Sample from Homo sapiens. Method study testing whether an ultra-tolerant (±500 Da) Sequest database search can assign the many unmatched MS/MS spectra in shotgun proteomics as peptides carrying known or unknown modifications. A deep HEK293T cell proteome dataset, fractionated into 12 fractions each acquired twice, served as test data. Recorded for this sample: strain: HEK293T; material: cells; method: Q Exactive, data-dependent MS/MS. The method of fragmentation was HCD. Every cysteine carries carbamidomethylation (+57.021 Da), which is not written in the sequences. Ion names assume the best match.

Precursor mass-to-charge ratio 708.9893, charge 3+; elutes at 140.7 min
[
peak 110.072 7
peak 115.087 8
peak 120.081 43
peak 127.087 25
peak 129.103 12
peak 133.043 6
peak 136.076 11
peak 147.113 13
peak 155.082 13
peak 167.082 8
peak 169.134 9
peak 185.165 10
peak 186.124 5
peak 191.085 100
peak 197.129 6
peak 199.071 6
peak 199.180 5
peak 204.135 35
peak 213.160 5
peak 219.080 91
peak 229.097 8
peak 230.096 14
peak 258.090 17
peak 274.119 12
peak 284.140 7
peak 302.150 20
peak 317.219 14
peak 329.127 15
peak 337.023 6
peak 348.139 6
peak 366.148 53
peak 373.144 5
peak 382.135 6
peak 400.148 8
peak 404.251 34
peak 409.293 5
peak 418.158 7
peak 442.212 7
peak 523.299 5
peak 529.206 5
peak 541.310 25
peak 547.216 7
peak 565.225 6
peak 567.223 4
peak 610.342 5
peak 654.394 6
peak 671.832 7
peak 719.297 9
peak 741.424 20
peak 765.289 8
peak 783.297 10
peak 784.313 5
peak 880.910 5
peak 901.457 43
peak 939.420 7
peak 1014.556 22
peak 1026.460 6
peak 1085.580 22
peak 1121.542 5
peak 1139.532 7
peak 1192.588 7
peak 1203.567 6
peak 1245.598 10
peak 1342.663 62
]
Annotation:
- y1, 147.11
- y2, 204.14
- y3, 317.22
- y4, 404.25
- y5, 541.31
- y6, 654.39
- y7, 741.42
- y8, 901.46
- y10, 1085.58
- y11, 1245.60
- y12, 1342.66
- y12 2+, 671.83
- b2, 219.08
- b3, 366.15
- b6, 567.22
- b8, 783.30
- y1-H2O, 129.10
- y2-H2O, 186.12
- y5-H2O, 523.30
- b2-CH4SO, 155.08
- b3-CH4SO, 302.15
- b3-H2O, 348.14
- b8-CH4SO, 719.30
- b8-H2O, 765.29
- a2, 191.09
- int PC-CO, 230.10
- int PC, 258.09
- int PCA, 329.13
- int PCAL, 442.21
- Imm-H, 110.07
- Imm-F, 120.08
- Imm-C(cam), 133.04
Leading candidate: M[+15.9949]AFGGSSEPCALCSLHSIGK
Posterior probability: 99%
Mods: oxidation on M1; Calculated mass: 2123.9438 Da; Backbone bonds with an ion: 14 of 19; Protein's organism: Homo sapiens; Order taken from the database: M1-A2, G4-S6, S7-E8, A11-L12